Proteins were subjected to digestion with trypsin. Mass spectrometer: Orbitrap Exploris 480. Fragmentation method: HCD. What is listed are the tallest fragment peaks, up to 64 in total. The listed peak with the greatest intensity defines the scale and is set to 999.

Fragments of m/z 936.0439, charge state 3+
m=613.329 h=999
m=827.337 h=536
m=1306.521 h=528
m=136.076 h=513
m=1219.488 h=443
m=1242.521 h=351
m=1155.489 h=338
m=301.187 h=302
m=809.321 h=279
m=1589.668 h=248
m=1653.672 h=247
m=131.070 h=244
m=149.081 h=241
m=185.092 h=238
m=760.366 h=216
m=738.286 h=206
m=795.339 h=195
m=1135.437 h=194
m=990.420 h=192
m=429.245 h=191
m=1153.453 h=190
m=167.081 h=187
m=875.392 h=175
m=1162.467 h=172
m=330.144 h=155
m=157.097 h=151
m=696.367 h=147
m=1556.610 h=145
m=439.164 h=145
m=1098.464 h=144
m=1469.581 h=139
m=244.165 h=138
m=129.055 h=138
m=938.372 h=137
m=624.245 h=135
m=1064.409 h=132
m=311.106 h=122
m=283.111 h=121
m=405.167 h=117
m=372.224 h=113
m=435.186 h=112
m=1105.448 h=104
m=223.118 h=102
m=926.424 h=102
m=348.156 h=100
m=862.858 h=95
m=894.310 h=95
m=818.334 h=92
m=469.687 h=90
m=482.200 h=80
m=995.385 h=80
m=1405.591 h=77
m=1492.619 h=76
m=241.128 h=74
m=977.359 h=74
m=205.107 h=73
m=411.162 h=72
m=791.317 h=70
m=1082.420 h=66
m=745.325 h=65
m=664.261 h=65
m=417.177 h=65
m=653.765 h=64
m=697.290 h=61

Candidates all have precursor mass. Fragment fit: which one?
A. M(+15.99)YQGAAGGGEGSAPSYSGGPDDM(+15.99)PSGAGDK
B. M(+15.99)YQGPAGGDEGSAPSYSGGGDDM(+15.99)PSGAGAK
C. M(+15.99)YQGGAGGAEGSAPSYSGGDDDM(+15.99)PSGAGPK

Chosen: C (M(+15.99)YQGGAGGAEGSAPSYSGGDDDM(+15.99)PSGAGPK).

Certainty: 99%
Peak assignments:
244.165	y2 +PK
301.187	y3 +G
372.224	y4 +A
429.245	y5 +G
613.329	y7 +PS
760.366	y8 +M(+15.99)
875.392	y9 +D
990.420	y10 +D
1105.448	y11 +D
1162.467	y12 +G
1219.488	y13 +G
1306.521	y14 +S
653.765	y14²⁺
1469.581	y15 +Y
1556.610	y16 +S
1653.672	y17 +P
827.337	y17²⁺
862.858	y18²⁺ +A
311.106	b2 +M(+15.99)Y
439.164	b3 +Q
624.245	b6 +GGA
738.286	b8 +GG
809.321	b9 +A
938.372	b10 +E
995.385	b11 +G
1082.420	b12 +S
1153.453	b13 +A
696.367	y8-CH4SO
926.424	y10-CH4SO
1098.464	y12-CH4SO
1155.489	y13-CH4SO
1242.521	y14-CH4SO
1405.591	y15-CH4SO
1492.619	y16-CH4SO
1589.668	y17-CH4SO
795.339	y17-CH4SO²⁺
818.334	y17-H2O²⁺
745.325	b9-CH4SO
791.317	b9-H2O
1064.409	b12-H2O
1135.437	b13-H2O
283.111	a2
157.097	internal PS-CO
167.081	internal PS-H2O
185.092	internal PS
330.144	internal PSY-H2O
348.156	internal PSY
435.186	internal PSYS
136.076	imm. Y